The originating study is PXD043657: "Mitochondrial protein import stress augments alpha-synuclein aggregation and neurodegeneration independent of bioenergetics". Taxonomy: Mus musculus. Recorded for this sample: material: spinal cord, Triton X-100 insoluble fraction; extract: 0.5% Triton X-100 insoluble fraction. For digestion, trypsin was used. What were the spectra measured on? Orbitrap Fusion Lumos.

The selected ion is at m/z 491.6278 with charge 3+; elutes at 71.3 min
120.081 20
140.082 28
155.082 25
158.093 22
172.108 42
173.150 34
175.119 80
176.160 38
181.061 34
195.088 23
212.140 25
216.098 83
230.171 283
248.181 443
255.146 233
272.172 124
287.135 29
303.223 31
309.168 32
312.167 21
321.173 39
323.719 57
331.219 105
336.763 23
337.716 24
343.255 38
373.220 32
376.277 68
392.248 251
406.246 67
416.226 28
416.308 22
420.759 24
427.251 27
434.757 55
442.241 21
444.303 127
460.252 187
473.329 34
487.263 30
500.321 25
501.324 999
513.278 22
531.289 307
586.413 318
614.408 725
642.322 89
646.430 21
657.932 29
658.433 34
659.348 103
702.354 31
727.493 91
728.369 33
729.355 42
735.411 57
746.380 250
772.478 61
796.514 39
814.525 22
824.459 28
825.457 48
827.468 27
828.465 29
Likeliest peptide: [+229.1629]-TLGIISQASTPR
Chance of being right: 99%
Modifications: a TMT 6/10/11-plex tag on the N-terminus; Calculated monoisotopic mass: 1471.8561 Da; Mass error: +3.7 ppm; Share of listed intensity explained: 71%; Cleavages seen: 11 of 11; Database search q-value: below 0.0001; Protein match: Dematin (Dmtn, Q9WV69); Location: 105-116; Organism: Mus musculus; Residues whose order the peaks leave open: none
Peak annotations: 158.093: y1-NH3 | 175.119: y1 | 216.098: internal-SQ | 230.171: cleaved tag | 255.146: y2-NH3 | 272.172: y2 | 287.135: internal-SQA | 303.223: a1 | 321.173: y6-H2O++ | 331.219: b1 | 373.220: y3 | 416.308: a2 | 442.241: y4-H2O | 444.303: b2 | 460.252: y4 | 473.329: a3 | 501.324: b3 | 513.278: y5-H2O | 531.289: y5 | 586.413: a4 | 614.408: b4 | 642.322: y6-NH3 | 659.348: y6 | 727.493: b5 | 728.369: y7-H2O | 729.355: y7-NH3 | 746.380: y7 | 796.514: b6-H2O | 814.525: b6